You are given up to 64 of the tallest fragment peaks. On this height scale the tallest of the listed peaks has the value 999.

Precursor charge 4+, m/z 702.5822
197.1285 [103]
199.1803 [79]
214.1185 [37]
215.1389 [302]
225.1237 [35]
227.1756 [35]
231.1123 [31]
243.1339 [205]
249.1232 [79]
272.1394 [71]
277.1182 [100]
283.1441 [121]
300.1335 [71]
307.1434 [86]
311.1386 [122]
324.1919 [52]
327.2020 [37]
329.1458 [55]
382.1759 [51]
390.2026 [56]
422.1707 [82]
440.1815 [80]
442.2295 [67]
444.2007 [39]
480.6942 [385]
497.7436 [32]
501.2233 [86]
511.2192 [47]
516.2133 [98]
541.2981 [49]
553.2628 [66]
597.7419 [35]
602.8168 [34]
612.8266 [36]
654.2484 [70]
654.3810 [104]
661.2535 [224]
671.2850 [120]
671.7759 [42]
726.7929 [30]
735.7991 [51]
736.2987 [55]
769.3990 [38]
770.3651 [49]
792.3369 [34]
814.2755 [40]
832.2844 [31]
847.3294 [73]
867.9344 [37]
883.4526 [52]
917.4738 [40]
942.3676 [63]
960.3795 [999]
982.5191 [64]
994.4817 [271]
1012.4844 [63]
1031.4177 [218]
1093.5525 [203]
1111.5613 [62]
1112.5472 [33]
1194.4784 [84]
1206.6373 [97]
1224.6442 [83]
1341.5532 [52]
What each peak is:
mz,ion
307.1434,y2
444.2007,y3
501.2233,y4
661.2535,y5
847.3294,y6
960.3795,y7
480.6942,y7^2+
1031.4177,y8
516.2133,y8^2+
1194.4784,y9
597.7419,y9^2+
1341.5532,y10
735.7991,y11^2+
792.3369,y12^2+
243.1339,b2
1012.4844,b9
1111.5613,b10
1224.6442,b11
612.8266,b11^2+
726.7929,y11-H2O^2+
225.1237,b2-H2O
324.1919,b3-H2O
553.2628,b5-H2O
994.4817,b9-H2O
497.7436,b9-H2O^2+
1093.5525,b10-H2O
1206.6373,b11-H2O
215.1389,a2
199.1803,int(LI-CO)
214.1185,int(VN)
227.1756,int(LI)
249.1232,int(EF-CO)
272.1394,int(P(ox)W-CO)
277.1182,int(EF)
283.1441,int(FY-CO)
300.1335,int(P(ox)W)
311.1386,int(FY)
327.2020,int(IVN)
329.1458,int(VND)
382.1759,int(FYA)
390.2026,int(IEF)
422.1707,int(EFY-H2O)
440.1815,int(EFY)
442.2295,int(IVND)
511.2192,int(EFYA)
541.2981,int(PTKDV)
654.2484,int(P(ox)WC(cam)GH)
654.3810,int(PTKDVL)
814.2755,int(P(ox)WC(cam)GHC(cam))
736.2987,y11^2+ isotope
Shortlist: {"EIVNDPTKDVLIEFYAP(ox)WC(cam)GHC(cam)K": "75%", "EIVNDPTKDVLIEFYAPW(ox)C(cam)GHC(cam)K": "15%"}
Protein match: Protein disulfide-isomerase (NEMVEDRAFT_v1g218982, A7SXD7)
Position in protein: 373-395
Protein's organism: Nematostella vectensis

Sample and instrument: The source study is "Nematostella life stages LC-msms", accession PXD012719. The sample was obtained from Nematostella vectensis. The peptides result from digestion with trypsin. Instrument and fragmentation method: Q Exactive, HCD.